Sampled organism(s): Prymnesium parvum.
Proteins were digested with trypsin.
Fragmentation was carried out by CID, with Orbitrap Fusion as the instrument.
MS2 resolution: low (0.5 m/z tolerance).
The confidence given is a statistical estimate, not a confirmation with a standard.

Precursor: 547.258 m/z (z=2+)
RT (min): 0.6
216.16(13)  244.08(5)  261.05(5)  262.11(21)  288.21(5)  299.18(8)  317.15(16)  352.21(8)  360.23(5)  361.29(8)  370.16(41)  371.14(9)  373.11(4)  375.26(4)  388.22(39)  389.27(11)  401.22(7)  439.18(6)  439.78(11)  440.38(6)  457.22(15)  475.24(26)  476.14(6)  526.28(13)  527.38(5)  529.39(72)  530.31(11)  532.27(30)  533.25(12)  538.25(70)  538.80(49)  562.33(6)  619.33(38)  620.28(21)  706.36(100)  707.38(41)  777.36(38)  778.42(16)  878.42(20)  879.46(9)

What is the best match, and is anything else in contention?
SGATASSPSSGGK, probability 99%

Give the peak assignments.
y3 (261.05); y6 (532.27); y7 (619.33); y8 (706.36); y9 (777.36); y10 (878.42); y10^2+ (439.78); b3 (216.16); b4 (317.15); b5 (388.22); b6 (475.24); b7 (562.33); y3-NH3 (244.08); b4-H2O (299.18); b5-H2O (370.16); b6-H2O (457.22); a5 (360.23); parent-H2O^2+ (538.25); b5-H2O isotope (371.14); b5 isotope (389.27); b6 isotope (476.14); y6 isotope (533.25); y8 isotope (707.38); y9 isotope (778.42); y10 isotope (879.46)

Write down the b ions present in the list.
b3, b4, b5, b6 and b7.